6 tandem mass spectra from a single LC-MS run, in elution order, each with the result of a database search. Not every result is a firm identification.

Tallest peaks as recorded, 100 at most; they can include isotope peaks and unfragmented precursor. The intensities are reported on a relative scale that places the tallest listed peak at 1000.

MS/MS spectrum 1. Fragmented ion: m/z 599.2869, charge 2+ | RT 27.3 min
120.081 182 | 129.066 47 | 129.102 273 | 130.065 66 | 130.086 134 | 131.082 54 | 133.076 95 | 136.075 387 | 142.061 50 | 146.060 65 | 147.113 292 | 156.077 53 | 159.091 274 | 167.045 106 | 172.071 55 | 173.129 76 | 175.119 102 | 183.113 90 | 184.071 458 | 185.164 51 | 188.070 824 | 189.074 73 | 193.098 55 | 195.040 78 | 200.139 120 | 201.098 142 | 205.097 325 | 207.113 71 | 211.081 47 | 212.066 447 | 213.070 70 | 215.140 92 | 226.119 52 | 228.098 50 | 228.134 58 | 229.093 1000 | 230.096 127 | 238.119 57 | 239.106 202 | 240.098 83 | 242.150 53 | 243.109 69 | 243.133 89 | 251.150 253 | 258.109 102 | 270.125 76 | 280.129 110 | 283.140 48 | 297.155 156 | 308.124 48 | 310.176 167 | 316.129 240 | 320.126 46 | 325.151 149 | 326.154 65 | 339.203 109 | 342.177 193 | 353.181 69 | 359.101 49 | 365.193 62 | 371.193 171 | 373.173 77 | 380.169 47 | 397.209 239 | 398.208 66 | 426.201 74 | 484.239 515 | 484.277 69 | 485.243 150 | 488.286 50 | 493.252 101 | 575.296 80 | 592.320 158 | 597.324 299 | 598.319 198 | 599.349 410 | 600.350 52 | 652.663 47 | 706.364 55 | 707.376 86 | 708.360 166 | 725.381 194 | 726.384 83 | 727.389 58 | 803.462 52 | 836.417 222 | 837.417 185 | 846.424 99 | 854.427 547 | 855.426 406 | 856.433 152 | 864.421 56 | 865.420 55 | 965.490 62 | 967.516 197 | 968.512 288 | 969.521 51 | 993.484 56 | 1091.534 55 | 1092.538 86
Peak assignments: 205.10 -> y1, 251.15 -> b2, 365.19 -> b3, 493.25 -> b4, 592.32 -> b5, 706.36 -> b6, 316.13 -> y2-H2O, 575.30 -> b5-NH3, 846.42 -> b8-H2O, 159.09 -> imm. W
Interpretation: LHNQVNGTEW 90%
Precursor mass error: +1.5 ppm
Share of listed intensity explained: 11%
Protein: Exportin-1 (XPO1, O14980)
Position in protein: 480-489

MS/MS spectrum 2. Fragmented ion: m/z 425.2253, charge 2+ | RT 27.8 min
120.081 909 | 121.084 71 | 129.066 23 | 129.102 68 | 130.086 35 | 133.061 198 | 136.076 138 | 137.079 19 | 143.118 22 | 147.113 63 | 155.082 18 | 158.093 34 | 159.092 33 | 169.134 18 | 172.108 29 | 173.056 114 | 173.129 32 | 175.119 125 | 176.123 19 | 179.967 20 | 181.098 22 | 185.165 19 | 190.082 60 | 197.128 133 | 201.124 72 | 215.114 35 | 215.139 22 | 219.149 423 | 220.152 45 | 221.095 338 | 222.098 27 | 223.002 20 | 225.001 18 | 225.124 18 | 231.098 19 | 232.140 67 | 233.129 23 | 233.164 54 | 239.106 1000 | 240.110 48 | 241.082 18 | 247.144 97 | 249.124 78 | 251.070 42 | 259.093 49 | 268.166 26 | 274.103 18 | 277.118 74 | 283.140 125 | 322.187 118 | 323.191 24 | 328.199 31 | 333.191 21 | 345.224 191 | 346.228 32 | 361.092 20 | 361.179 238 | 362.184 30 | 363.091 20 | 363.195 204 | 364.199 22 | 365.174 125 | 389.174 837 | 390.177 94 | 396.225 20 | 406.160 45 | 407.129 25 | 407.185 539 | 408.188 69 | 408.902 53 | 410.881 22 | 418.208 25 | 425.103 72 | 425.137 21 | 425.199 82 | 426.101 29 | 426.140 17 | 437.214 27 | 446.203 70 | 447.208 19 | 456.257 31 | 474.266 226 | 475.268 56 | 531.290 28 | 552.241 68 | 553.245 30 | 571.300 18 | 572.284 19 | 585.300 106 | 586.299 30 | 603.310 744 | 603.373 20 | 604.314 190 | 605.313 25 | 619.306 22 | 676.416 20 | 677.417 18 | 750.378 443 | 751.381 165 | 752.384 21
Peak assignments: 175.12 -> y1, 232.14 -> y2, 345.22 -> y3, 474.27 -> y4, 603.31 -> y5, 750.38 -> y6, 247.14 -> b2, 158.09 -> y1-NH3, 215.11 -> y2-NH3, 328.20 -> y3-NH3, 456.26 -> y4-H2O, 585.30 -> y5-H2O, 219.15 -> a2, 406.16 -> internal FEE, 120.08 -> imm. F, 121.08 -> imm. F iso1, 176.12 -> y1 iso1, 220.15 -> a2 iso1, 346.23 -> y3 iso1, 475.27 -> y4 iso1, 586.30 -> y5-H2O iso1, 604.31 -> y5 iso1, 605.31 -> y5 iso2, 751.38 -> y6 iso1, 752.38 -> y6 iso2
Interpretation: VFEEIGR 99%
Precursor mass error: -3.7 ppm
Share of listed intensity explained: 40%
Protein: Peroxisomal multifunctional enzyme type 2 (HSD17B4, P51659)
Position in protein: 627-633

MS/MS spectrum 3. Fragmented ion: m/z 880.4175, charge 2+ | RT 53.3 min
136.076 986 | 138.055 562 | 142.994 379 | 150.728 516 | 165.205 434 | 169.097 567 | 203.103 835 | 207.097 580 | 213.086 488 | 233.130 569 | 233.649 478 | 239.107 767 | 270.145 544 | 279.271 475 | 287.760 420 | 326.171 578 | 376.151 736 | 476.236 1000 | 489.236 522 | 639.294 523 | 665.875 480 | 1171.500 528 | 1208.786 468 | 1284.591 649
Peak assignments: 207.10 -> y2, 476.24 -> y5, 639.29 -> y6, 326.17 -> b3, 489.24 -> b4, 1284.59 -> b10, 270.15 -> internal PAT, 376.15 -> internal PDY, 136.08 -> imm. Y
Interpretation: LPDYKPYPM[Oxidation]YPATTS 80%

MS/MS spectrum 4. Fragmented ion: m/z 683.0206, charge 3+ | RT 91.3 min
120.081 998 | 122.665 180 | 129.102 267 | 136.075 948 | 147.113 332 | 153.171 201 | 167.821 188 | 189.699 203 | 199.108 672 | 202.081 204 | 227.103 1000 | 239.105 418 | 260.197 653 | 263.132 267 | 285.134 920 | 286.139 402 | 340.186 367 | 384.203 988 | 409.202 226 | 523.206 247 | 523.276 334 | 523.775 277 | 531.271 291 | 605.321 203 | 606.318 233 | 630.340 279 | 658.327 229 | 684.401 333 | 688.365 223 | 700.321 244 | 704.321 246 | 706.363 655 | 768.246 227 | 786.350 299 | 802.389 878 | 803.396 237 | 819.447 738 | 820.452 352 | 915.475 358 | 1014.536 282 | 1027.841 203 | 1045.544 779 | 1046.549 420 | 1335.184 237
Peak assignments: 147.11 -> y1, 260.20 -> y2, 706.36 -> y6, 819.45 -> y7, 1045.54 -> y9, 523.28 -> y9++, 285.13 -> b2, 384.20 -> b3, 531.27 -> b4, 630.34 -> b5, 802.39 -> b7, 915.48 -> b8, 129.10 -> y1-H2O, 199.11 -> internal PE-CO, 227.10 -> internal PE, 286.14 -> internal GDL, 340.19 -> internal PEI, 120.08 -> imm. F, 523.78 -> y9++ iso1, 803.40 -> b7 iso1, 820.45 -> y7 iso1, 1046.55 -> y9 iso1
Interpretation: FHVFVGDLSPEITTEDIK 99%
Precursor mass error: +4.4 ppm
Share of listed intensity explained: 67%

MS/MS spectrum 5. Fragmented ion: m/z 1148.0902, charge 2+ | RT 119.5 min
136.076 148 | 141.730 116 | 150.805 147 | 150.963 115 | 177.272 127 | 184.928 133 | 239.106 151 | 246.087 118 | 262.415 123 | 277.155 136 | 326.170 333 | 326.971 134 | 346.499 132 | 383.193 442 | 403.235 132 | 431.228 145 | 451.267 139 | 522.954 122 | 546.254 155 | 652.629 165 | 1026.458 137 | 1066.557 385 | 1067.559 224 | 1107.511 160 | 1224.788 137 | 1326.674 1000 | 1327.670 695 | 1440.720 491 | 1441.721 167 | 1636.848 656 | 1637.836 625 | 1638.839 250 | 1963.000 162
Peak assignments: 451.27 -> y3, 1440.72 -> y11, 1636.85 -> y13, 277.16 -> b2, 431.23 -> b4, 1066.56 -> b10, 1326.67 -> b12, 403.24 -> a4, 326.17 -> internal PLD, 383.19 -> internal GPLD, 136.08 -> imm. Y, 1067.56 -> b10 iso1, 1327.67 -> b12 iso1, 1441.72 -> y11 iso1
Interpretation: IYGPLDPVNPYPEFLELYR 90%
Precursor mass error: +1.5 ppm
Share of listed intensity explained: 61%
Protein: Mesoderm-specific transcript homolog protein (MEST, Q5EB52)
Position in protein: 279-297

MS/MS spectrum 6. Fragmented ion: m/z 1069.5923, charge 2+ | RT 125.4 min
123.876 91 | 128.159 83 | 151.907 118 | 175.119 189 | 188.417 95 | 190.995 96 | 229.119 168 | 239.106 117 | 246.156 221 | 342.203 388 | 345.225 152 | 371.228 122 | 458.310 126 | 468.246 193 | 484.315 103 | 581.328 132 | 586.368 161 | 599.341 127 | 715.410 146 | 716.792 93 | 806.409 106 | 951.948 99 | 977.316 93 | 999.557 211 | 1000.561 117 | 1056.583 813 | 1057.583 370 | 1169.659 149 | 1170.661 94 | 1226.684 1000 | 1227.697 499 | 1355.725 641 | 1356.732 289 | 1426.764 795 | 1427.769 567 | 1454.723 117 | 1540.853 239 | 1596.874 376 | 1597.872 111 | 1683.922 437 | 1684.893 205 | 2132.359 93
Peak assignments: 175.12 -> y1, 246.16 -> y2, 345.23 -> y3, 458.31 -> y4, 586.37 -> y5, 715.41 -> y6, 999.56 -> y9, 1056.58 -> y10, 1169.66 -> y11, 1226.68 -> y12, 1355.73 -> y13, 1426.76 -> y14, 1596.87 -> y16, 229.12 -> b2, 342.20 -> b3, 599.34 -> b6, 581.33 -> b6-H2O, 371.23 -> internal LLSG, 1000.56 -> y9 iso1, 1057.58 -> y10 iso1, 1170.66 -> y11 iso1, 1227.70 -> y12 iso1, 1356.73 -> y13 iso1, 1427.77 -> y14 iso1, 1597.87 -> y16 iso1
Interpretation: LDLLSGLAEGLGGNIEQLVAR 99%
Precursor mass error: -2.0 ppm
Share of listed intensity explained: 77%
Protein: Transportin-1 (TNPO1, Q92973)
Position in protein: 653-673

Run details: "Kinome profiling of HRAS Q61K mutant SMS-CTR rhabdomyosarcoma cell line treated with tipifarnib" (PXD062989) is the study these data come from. Source species: Homo sapiens. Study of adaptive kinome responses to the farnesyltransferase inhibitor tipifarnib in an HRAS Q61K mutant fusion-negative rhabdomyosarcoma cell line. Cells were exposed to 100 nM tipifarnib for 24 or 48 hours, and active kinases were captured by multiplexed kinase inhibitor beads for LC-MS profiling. The sample: strain: SMS-CTR; material: rhabdomyosarcoma cell line; genotype: HRAS Q61K mutant; extract: multiplexed kinase inhibitor bead enrichment. The proteins underwent trypsin digestion. Spectra were acquired by HCD fragmentation; the instrument was Q Exactive HF.